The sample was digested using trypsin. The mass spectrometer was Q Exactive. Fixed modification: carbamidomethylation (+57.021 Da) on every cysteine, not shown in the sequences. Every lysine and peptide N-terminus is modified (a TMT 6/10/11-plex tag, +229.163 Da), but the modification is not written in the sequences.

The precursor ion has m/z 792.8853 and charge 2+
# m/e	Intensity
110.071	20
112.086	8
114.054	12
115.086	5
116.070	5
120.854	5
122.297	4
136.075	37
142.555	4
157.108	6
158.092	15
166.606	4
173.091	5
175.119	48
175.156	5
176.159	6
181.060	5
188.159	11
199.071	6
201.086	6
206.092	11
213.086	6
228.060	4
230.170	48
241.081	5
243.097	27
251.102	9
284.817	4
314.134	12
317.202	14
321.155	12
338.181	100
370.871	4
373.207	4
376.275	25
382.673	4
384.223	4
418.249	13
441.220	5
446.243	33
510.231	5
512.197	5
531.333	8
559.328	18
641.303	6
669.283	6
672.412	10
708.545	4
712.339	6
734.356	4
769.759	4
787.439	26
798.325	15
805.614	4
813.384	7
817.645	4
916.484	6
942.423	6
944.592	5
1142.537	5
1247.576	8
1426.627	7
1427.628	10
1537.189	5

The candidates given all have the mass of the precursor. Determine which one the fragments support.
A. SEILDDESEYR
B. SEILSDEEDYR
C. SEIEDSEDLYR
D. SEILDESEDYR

Best fit: D

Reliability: 0.99
Assignments:
y(2): 338.181
y(1): 175.119
whole tag: 230.170
imm(Y): 136.075
b(2): 446.243
b(5): 787.439
b(3): 559.328
y(6): 798.325
y(1)-17: 158.092
b(1): 317.202
a(2): 418.249
y(2)-17: 321.155
b(4): 672.412
a(3): 531.333
imm(R-17): 112.086
b(9): 1247.576
b(6): 916.484
y(5): 669.283
y(1)-18: 157.108